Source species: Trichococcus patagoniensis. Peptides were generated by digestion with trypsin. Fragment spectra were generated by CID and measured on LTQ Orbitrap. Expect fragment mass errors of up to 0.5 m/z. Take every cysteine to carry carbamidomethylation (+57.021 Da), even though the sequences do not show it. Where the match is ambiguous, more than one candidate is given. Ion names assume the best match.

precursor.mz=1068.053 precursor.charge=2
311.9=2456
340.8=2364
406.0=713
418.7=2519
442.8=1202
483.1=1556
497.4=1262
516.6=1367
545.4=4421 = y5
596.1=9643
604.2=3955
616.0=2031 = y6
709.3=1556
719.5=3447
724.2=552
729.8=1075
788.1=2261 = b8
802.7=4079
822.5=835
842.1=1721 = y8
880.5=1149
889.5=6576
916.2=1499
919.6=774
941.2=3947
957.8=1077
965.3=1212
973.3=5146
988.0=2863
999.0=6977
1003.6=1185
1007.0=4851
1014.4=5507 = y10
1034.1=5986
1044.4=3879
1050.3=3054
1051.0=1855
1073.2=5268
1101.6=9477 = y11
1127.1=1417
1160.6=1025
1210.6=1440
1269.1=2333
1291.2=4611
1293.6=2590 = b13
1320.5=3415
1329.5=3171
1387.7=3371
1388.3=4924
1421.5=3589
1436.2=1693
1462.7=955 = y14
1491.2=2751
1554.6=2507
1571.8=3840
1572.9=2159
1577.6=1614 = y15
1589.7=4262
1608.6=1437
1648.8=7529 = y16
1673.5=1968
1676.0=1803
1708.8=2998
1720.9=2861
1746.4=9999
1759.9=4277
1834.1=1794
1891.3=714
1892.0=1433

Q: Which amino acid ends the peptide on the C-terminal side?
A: Arginine (R).

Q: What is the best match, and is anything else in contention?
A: MANGIADDFVSTALLATTAPR, 99%

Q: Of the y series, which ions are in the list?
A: y5, y6, y8, y10, y11, y14, y15 and y16.

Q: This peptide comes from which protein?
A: Coenzyme A biosynthesis bifunctional protein CoaBC (coaBC, A0A2T5IL40), residues 97 to 117.

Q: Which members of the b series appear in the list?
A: b8 and b13.

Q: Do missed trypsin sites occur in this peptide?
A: None present.